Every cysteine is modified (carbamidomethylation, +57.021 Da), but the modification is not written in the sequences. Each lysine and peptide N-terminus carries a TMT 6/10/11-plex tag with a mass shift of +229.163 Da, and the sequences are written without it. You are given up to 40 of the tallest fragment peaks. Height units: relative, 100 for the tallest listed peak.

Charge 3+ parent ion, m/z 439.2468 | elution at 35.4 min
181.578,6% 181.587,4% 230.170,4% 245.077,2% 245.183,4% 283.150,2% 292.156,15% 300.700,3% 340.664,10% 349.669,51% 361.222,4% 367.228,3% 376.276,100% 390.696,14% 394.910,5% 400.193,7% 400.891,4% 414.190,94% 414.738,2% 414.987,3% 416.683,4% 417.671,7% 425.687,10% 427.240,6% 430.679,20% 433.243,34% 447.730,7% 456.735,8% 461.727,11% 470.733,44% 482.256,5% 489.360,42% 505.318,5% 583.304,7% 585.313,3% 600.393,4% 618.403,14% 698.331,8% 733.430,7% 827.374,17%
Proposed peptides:
  HDTDELK [confident]
Mods: only the fixed ones
Formula: C51[13C]8H96N12[15N]2O19
Calculated mass: 1314.7185 Da
Matched intensity: 80%
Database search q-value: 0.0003
Protein match: Rhoptry neck protein 2 (PF3D7_1452000, Q8IKV6)
Protein's organism: Plasmodium falciparum
Neutral mass: 1314.719 Da
Residues the ladder does not order: none
Ion assignments: 376.276 -> y(1) +K, 489.360 -> y(2) +L, 245.183 -> y(2)++, 618.403 -> y(3) +E, 733.430 -> y(4) +D, 367.228 -> b(1) +H, 482.256 -> b(2) +D, 583.304 -> b(3) +T, 292.156 -> b(3)++, 698.331 -> b(4) +D, 349.669 -> b(4)++, 827.374 -> b(5) +E, 414.190 -> b(5)++, 470.733 -> b(6)++ +L, 600.393 -> y(3)-H2O, 300.700 -> y(3)-H2O++, 283.150 -> b(3)-H2O++, 340.664 -> b(4)-H2O++, 461.727 -> b(6)-H2O++, 433.243 -> prec-H2O+++, 245.077 -> DE internal, 230.170 -> cleaved tag

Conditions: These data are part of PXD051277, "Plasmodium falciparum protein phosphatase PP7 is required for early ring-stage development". This one is from Plasmodium falciparum 3D7. Experimental condition: strain: 3D7 DiCre PP7-HA:loxP; material: schizonts (saponin-lysed parasite pellet); medium: RPMI 1640 with Albumax II in human erythrocytes; extract: SMOAC phosphopeptide enrichment, basic reversed-phase fractionation; tmt channels: vehicle (DMSO) vs rapamycin-induced PP7 disruption, 5 each; fraction: fraction 4. The protein sample was treated with trypsin for digestion. Spectra were recorded on Orbitrap Eclipse using CID fragmentation.